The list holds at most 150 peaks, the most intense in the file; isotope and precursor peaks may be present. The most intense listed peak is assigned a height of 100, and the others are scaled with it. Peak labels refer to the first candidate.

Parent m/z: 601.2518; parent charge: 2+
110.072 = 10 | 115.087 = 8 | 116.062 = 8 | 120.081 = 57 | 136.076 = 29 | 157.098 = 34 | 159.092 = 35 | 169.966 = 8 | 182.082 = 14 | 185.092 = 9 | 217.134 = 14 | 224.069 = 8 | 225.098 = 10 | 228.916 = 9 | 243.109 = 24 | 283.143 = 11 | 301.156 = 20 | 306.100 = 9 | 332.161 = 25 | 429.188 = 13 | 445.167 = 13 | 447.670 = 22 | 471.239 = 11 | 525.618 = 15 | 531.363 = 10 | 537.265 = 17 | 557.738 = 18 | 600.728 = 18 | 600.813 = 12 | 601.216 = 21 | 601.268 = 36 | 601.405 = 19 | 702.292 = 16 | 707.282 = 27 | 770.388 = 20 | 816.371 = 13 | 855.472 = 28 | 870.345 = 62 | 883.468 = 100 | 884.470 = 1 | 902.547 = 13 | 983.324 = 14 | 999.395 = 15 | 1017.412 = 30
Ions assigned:
H immonium 110.072
F immonium 120.081
Y immonium 136.076
a2 157.098
W immonium 159.092
b2 185.092
y2-18 225.098
y2 243.109
b3 332.161
y3 429.188
y8^2 557.738
y5 707.282
y6 870.345
y7-18 999.395
y7 1017.412
Candidate: SPFYYDWHS, near certain
Modified residues: none | Elemental formula: C59H68N12O16 | Theoretical neutral mass: 1200.4876 Da | Error: +1.2 ppm | Bonds covered: 6 of 8 | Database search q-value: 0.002 | Residues the ladder does not order: Y5-D6, H8-S9

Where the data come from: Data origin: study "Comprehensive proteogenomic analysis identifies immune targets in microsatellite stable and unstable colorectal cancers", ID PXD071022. Sampled organism(s): Homo sapiens. Recorded for this sample: material: primary tumor tissue (large intestine); clinical group: mucinous adenocarcinoma; extract: HLA class I peptides (W6/32 immunoprecipitation). Take into account that no protease digestion was applied to these peptides. Instrument of acquisition: Orbitrap Ascend.